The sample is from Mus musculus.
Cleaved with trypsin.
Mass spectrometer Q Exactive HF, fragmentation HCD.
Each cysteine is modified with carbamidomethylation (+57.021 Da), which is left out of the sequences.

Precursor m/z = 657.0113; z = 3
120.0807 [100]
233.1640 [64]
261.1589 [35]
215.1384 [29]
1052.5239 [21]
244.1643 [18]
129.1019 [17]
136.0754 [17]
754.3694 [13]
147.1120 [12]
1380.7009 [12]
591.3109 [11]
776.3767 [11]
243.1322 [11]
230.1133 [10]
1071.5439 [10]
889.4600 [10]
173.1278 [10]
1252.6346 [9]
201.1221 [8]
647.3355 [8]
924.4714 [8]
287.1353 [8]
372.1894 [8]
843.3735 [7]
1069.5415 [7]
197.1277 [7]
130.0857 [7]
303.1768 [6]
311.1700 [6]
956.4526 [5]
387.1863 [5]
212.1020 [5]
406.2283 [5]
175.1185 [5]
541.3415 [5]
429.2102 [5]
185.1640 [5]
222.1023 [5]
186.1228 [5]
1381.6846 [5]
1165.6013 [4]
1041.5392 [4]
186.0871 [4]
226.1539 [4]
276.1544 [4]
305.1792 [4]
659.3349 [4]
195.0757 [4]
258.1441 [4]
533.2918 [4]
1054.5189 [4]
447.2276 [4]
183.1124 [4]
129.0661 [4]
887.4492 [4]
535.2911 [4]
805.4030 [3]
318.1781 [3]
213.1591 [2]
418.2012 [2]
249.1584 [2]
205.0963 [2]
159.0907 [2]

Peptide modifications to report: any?
No, none to report.

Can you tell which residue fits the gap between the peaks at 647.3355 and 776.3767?
Spacing 129.0412 -> glutamate (E), residue mass 129.0426.

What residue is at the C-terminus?
Residue: lysine (K).

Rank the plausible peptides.
FLVTQGASIYIENKEEK
Estimated confidence: 99%
Runners-up: n/a

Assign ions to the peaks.
  120.0807 imm(F)
  129.0661 internal-GA
  129.1019 y1-H2O
  130.0857 y1-NH3
  136.0754 imm(Y)
  147.1120 y1
  173.1278 internal-VT-CO
  183.1124 internal-VT-H2O
  185.1640 internal-LV-CO
  186.0871 internal-QG
  201.1221 internal-VT
  212.1020 internal-TQ-H2O
  213.1591 internal-LV
  230.1133 internal-TQ
  233.1640 a2
  258.1441 y2-H2O
  261.1589 b2
  276.1544 y2
  287.1353 internal-TQG
  372.1894 internal-ENK
  387.1863 y3-H2O
  533.2918 y4
  647.3355 y5
  776.3767 y6
  805.4030 y14++
  889.4600 y7
  1052.5239 y8
  1165.6013 y9
  1252.6346 y10
  1380.7009 y12
Probable second peptide in the scan: EIFGLYGQTTGK (2+), giving b2 243.1322, y3 305.1792, y4 406.2283, y6 591.3109, y7 754.3694, y9 924.4714, y10 1071.5439